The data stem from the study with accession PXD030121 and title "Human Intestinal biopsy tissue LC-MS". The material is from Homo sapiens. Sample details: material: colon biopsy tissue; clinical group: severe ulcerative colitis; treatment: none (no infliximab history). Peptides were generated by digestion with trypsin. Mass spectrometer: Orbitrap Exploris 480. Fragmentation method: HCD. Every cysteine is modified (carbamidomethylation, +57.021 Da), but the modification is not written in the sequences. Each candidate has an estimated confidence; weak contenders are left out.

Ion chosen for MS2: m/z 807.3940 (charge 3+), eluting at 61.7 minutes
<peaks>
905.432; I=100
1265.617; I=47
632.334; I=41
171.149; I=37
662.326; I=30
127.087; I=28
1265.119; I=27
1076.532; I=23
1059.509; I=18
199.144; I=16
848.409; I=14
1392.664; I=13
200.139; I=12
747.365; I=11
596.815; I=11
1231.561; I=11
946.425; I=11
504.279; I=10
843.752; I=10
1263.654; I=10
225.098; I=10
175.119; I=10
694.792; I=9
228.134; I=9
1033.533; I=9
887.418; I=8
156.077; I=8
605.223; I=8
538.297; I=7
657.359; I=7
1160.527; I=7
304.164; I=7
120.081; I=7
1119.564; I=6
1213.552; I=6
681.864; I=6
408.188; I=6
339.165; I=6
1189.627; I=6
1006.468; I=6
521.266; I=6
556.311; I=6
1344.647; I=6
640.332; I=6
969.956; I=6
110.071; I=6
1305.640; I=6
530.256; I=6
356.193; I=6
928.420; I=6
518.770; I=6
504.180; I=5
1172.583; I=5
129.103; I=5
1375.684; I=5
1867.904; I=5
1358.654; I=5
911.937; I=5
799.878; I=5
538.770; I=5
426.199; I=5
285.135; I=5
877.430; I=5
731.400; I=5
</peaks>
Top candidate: QVQSLTCEVDALK(carb)GTNESLER
Assignment confidence: 90%
Modified residues: carbamylation on K13
Elemental formula: C98H166N30O39S
Calculated mass: 2419.1649 Da
Precursor mass error: -2.0 ppm
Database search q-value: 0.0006
Organism: Homo sapiens
Ions assigned: 175.119 is y1, 200.139 is a2, 228.134 is b2, 304.164 is y2, 339.165 is b3-NH3, 356.193 is b3, 426.199 is b4-NH3, 504.180 is int(CEVD), 504.279 is y4, 530.256 is y9-NH3^2, 538.297 is b5-H2O, 538.770 is y9^2, 556.311 is b5, 640.332 is b6-NH3, 657.359 is b6, 747.365 is y6, 848.409 is y7, 887.418 is y8-H2O, 905.432 is y8, 928.420 is b8-H2O, 946.425 is b8, 1059.509 is y9-NH3, 1076.532 is y9, 1160.527 is b10, 1172.583 is y10-NH3, 1189.627 is y10, 1213.552 is b11-H2O, 1231.561 is b11, 1344.647 is b12, 1358.654 is y12-NH3, 1375.684 is y12